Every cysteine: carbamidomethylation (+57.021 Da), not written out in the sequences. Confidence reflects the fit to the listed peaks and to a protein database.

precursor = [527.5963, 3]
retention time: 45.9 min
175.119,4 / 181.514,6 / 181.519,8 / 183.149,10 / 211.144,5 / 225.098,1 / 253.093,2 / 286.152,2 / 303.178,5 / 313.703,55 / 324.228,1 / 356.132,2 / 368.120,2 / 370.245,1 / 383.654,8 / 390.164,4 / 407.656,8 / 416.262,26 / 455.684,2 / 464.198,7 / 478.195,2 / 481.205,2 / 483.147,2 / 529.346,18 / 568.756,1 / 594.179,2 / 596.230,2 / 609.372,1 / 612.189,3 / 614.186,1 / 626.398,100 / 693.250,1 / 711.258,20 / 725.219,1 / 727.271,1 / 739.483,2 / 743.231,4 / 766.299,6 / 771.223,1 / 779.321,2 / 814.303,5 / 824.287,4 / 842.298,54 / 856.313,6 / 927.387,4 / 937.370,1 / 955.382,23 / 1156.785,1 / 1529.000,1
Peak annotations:
y1 175.119
y2 303.178
y3 416.262
y4 529.346
y5 626.398
y5^2 313.703
y6 739.483
y6^2 370.245
b4 481.205
b5 596.230
b6 711.258
b6^2 356.132
b7 842.298
b8 955.382
b8^2 478.195
y2-NH3 286.152
y5-NH3 609.372
b6-H2O 693.250
b7-H2O 824.287
b8-H2O 937.370
a7 814.303
a8 927.387
int. LP-CO 183.149
int. LP 211.144
int. DH-CO 225.098
int. DH 253.093
int. LPI 324.228
int. DHD 368.120
int. DHDD 483.147
First choice: VEDHDDMLPILQR
Confidence in the match: 99%
Modified residues: none | Chemical formula: C67H109N19O23S | Calculated monoisotopic mass: 1579.7664 Da | Protein: Cilia- and flagella-associated protein 61 (CFAP61, A8IF44) | Species: Chlamydomonas reinhardtii | Neutral mass: 1579.767 Da

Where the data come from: The origin of the sample is Chlamydomonas reinhardtii. The sample: strain: CC-4422 (dhc1b-3, mt+); genotype: dhc1b-3 temperature-sensitive dynein-2 heavy chain mutant; material: cilia; treatment: 34 °C for 10 hours, in situ DSSO cross-linking; medium: Tris-acetate-phosphate (TAP); extract: DSSO cross-linked peptides, size exclusion chromatography fraction; fraction: SEC C4. The digest was prepared with trypsin. Acquisition was done on Orbitrap Eclipse.